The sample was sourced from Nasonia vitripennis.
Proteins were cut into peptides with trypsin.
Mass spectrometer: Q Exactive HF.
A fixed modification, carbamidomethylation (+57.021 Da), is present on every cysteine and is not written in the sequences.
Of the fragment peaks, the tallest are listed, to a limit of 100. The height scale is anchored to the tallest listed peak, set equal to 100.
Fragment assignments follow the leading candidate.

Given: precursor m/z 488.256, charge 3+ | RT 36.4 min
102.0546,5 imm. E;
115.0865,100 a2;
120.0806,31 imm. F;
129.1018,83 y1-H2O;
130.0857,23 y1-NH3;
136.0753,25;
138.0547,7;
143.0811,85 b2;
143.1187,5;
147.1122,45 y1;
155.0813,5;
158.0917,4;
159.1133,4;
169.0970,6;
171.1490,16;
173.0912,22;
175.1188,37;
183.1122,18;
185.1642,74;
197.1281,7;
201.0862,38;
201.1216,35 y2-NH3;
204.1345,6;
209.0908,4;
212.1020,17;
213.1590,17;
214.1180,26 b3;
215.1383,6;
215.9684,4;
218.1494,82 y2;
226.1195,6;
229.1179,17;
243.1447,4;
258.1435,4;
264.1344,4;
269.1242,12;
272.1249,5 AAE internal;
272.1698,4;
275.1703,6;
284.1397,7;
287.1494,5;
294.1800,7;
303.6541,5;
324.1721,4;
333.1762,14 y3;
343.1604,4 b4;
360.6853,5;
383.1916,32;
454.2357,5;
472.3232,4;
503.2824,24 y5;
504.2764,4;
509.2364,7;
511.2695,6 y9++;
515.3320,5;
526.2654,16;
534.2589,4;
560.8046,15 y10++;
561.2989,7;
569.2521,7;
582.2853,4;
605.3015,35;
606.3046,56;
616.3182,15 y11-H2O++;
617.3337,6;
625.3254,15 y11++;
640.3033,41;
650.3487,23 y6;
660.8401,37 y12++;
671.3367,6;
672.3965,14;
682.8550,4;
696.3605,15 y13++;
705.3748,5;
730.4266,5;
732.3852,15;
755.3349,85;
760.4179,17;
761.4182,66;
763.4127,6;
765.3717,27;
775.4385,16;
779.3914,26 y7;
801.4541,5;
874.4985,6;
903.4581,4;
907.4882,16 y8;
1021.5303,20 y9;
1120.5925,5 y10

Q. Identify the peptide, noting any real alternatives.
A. AAAEVNKEFGLDAK [firm]

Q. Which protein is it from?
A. fumarate hydratase (A0A7M7TBK3), residues 99 to 112; number of other genes with the same peptide: 3.